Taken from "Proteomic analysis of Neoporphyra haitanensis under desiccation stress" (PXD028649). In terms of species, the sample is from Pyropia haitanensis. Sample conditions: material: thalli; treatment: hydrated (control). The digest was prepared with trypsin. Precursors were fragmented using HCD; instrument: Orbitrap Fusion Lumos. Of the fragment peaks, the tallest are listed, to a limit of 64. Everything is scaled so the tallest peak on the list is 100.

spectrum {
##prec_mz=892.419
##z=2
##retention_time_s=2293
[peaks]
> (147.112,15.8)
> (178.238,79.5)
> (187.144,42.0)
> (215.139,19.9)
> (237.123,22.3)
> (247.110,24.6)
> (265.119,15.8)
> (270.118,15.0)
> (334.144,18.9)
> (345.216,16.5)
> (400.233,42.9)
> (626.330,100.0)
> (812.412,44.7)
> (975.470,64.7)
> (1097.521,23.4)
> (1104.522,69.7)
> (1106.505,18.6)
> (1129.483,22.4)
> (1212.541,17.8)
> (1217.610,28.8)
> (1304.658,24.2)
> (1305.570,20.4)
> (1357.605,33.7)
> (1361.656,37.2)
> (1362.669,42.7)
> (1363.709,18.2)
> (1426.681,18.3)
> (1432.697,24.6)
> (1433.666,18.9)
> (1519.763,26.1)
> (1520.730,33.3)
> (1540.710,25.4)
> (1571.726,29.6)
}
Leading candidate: YTSAGSIEYWPEPQR
ID confidence: 99%
Modifications: none; Molecular formula: C81H114N20O26; Theoretical neutral mass: 1782.8213 Da; Intensity explained: 51%; Cleavages seen: 9 of 14
Marked peaks:
| m/z | ion |
|---|---|
| 626.330 | y5 |
| 1104.522 | y8 |
| 975.470 | y7 |
| 812.412 | y6 |
| 400.233 | y3 |
| 1362.669 | y11 13C |
| 1361.656 | y11 |
| 1217.610 | y9 |
| 1432.697 | y12 |
| 247.110 | b2-H2O |
| 237.123 | a2 |
| 334.144 | b3-H2O |
| 265.119 | b2 |